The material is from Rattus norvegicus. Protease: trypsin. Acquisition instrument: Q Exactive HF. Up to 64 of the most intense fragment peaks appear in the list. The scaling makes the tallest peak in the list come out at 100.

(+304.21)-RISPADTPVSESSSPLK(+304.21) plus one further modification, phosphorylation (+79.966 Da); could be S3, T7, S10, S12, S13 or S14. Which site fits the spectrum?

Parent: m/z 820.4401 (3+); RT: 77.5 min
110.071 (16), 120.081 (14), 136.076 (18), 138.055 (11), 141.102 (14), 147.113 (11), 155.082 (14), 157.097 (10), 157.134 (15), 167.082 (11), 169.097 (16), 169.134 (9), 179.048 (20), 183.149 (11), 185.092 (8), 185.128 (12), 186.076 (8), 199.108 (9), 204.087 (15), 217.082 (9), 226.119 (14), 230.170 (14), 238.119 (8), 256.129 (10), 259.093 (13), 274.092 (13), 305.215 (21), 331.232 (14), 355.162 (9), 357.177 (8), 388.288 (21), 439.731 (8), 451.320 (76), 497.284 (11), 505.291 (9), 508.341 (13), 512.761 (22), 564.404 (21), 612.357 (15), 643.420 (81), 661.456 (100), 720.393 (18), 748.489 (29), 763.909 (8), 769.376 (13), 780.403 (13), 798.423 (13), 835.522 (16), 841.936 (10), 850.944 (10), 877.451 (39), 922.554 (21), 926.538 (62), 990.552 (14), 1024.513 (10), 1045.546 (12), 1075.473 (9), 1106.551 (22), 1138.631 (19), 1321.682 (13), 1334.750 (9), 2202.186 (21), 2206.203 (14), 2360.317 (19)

Answer: S3 ((+304.21)-RIS(+79.97)PADTPVSESSSPLK(+304.21)). It is S3, and not T7, that fits b6^2+ at 512.761 and b6 at 1024.513. b6^2+ at 512.761, y8 at 1138.631 and b9 at 1321.682 can be explained by S3 but not by S10. Compatible with b6^2+ at 512.761, y6 at 922.554 and y8 at 1138.631: S3. Not compatible: S12.

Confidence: almost certain
Fragment assignments:
451.32  y1
564.40  y2
661.46  y3
331.23  y3^2+
748.49  y4
835.52  y5
922.55  y6
1138.63  y8
1334.75  y10
1024.51  b6
512.76  b6^2+
1321.68  b9
769.38  b11^2+
643.42  b3-H3PO4
926.54  b6-H3PO4
612.36  b9-H3PO4^2+
720.39  b11-H3PO4^2+
763.91  b12-H3PO4^2+
850.94  b14-H3PO4^2+
141.10  PA-CO internal
157.10  SP-CO internal
167.08  SP-H2O internal
169.10  PA internal
185.09  SP internal
199.11  TP internal
217.08  DT internal
305.22  intact tag